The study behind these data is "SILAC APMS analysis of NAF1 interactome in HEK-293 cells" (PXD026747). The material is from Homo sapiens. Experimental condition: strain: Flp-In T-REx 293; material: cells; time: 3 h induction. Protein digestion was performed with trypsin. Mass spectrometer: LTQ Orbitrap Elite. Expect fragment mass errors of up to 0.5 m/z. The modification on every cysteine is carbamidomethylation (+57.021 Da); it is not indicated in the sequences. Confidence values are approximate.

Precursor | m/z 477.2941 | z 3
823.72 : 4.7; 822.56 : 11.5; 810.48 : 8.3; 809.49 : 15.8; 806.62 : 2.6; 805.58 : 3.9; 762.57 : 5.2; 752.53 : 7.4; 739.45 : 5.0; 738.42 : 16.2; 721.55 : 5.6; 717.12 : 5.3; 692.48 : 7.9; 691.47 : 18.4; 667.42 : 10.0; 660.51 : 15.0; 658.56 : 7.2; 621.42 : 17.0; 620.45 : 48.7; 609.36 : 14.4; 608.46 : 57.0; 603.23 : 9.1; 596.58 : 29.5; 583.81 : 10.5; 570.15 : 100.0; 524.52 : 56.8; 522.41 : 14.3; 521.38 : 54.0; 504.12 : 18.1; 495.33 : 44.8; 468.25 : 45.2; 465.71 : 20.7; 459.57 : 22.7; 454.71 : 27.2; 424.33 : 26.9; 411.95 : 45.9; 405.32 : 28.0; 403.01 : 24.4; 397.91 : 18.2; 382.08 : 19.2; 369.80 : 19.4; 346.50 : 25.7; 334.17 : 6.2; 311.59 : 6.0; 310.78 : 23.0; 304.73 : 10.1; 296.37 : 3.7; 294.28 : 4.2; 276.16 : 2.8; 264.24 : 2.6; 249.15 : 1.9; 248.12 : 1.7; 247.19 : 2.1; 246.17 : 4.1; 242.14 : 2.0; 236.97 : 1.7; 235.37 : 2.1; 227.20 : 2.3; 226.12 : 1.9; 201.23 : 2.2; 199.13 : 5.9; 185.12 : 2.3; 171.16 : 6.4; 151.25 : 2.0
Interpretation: K(+4.03)IHPQTIIAGWR(+6.02), probability 98%
Mods: a SILAC label on K1 and a heavy SILAC label on R12
Matched intensity: 40%
Cleavages seen: 5 of 11
Order not fixed by the main ion series: K1-I2, P4-T6, G10-R12
Ion assignments:
* 608.46 = y5 or b5
* 524.52 = y9^2+
* 411.95 = y7^2+ or b7^2+
* 468.25 = b8^2+
* 495.33 = y4
* 424.33 = y3
* 346.50 = b6-H2O^2+
* 403.01 = b7-H2O^2+ or y7-H2O^2+
* 459.57 = b8-H2O^2+
* 691.47 = b6-H2O
* 504.12 = b9^2+
* 822.56 = y7 or b7
* 304.73 = b5^2+ or y5^2+
* 721.55 = y6
* 246.17 = b2